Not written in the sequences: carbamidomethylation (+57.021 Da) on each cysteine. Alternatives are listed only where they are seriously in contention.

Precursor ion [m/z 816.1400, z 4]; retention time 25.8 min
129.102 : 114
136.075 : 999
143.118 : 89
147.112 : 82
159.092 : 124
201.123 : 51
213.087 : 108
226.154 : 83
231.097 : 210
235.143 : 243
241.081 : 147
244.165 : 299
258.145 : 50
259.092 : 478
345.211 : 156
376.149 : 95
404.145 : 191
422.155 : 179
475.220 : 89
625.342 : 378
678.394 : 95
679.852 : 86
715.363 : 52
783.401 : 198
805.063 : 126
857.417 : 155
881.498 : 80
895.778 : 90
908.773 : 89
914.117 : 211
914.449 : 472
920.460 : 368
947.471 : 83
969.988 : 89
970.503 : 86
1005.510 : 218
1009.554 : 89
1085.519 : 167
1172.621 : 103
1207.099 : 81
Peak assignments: 147.112 (y1 +K), 244.165 (y2 +P), 345.211 (y3 +T), 678.394 (y6 +PHV), 920.460 (y16++), 969.988 (y17++ +V), 1005.510 (y18++ +A), 1085.519 (y19++ +C), 805.063 (y21+++ +N[+0.9840]Q), 914.449 (y25+++), 947.471 (y26+++ +V), 259.092 (b2 +EE), 422.155 (b3 +Y), 129.102 (y1-H2O), 226.154 (y2-H2O), 241.081 (b2-H2O), 404.145 (b3-H2O), 231.097 (a2), 201.123 (int. LS), 258.145 (int. GLS), 136.075 (imm. Y)
Assignment: EEYVGLSAN[+0.9840]QCAVPAKDRVDCGYPHVTPK, probability 0.45; or EEYVGLSANQ[+0.9840]CAVPAKDRVDCGYPHVTPK, probability 0.25; or EEYVGLSANQCAVPAKDRVDCGYPHVTPK isolated at M+1, probability 0.20
From protein: Trefoil factor 3 (TFF3, Q07654)
Residues: 22-50
Neutral mass: 3260.531 Da

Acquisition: The sample was sourced from Homo sapiens. The peptide ions were fragmented by HCD.